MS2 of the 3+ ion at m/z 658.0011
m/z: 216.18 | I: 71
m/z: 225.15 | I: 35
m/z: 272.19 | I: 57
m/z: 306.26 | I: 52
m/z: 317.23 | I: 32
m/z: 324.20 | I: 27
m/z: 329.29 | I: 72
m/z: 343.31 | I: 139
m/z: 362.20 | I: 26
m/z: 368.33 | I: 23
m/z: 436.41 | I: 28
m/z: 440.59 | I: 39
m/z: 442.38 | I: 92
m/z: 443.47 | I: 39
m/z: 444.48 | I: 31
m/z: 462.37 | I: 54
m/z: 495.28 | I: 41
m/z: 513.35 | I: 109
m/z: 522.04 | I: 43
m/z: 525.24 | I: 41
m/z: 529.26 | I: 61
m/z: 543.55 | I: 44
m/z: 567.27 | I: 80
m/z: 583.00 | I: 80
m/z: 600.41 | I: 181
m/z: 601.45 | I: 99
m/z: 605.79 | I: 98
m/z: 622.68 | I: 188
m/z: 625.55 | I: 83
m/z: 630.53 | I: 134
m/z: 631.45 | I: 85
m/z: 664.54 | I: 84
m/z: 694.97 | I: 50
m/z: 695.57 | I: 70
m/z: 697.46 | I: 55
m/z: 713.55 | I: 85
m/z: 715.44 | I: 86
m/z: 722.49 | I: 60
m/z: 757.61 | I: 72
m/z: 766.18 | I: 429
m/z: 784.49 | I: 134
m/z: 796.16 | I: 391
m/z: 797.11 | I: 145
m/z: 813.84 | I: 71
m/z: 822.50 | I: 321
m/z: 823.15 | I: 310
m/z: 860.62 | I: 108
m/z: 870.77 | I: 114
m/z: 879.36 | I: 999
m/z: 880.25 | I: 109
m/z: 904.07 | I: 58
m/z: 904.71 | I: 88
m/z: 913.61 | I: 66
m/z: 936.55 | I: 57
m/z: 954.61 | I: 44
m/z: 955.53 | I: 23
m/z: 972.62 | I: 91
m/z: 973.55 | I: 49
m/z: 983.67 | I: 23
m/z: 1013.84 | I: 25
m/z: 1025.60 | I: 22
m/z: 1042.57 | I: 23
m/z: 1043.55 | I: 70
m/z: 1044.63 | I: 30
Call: SQLLSNHQQQLQADSFK (prob. 99%)
PTMs: none; Chemical formula: C84H134N26O29; Theoretical neutral mass: 1970.9810 Da; Bond coverage: 9 of 16; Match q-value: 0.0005; Protein match: Zinc finger protein 608 (ZNF608, Q9ULD9); Protein's organism: Homo sapiens; Precursor neutral mass: 1970.981 Da; Stretches of unproven order: S1-Q2, N6-Q9, L11-Q12, A13-D14, S15-F16
Matched peaks:
- b2, 216.18
- b3, 329.29
- b4, 442.38
- b5, 529.26
- y5, 567.27
- b10++, 583.00
- b11-H2O++, 630.53
- y12-H2O++, 713.55
- y12++, 722.49
- y13++, 766.18
- b14++, 796.16
- y14++, 822.50
- y15++, 879.36
- b16-H2O++, 904.71
- b16++, 913.61
- y8, 936.55

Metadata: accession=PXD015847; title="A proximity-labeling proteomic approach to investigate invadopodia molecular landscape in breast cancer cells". The sample analysed here came from Homo sapiens. BioID proximity biotinylation was used to map the in-cell neighbours of the invadopodia protein Tks5 in MDA-MB-231 breast cancer cells seeded on gelatin. Biotinylated proteins captured from cells expressing full-length Tks5-BirA*, PX-domain-deleted Tks5-BirA* (short form, not localized to invadopodia) or BirA* alone were compared by label-free quantification, with biological duplicates each injected three times. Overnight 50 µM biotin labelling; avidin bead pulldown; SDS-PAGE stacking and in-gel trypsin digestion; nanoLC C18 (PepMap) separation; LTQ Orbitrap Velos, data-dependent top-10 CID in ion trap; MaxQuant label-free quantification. Digestion enzyme: trypsin. Mass spectrometer: LTQ Orbitrap Velos. Low-resolution MS/MS; allow 0.5 m/z on fragment masses.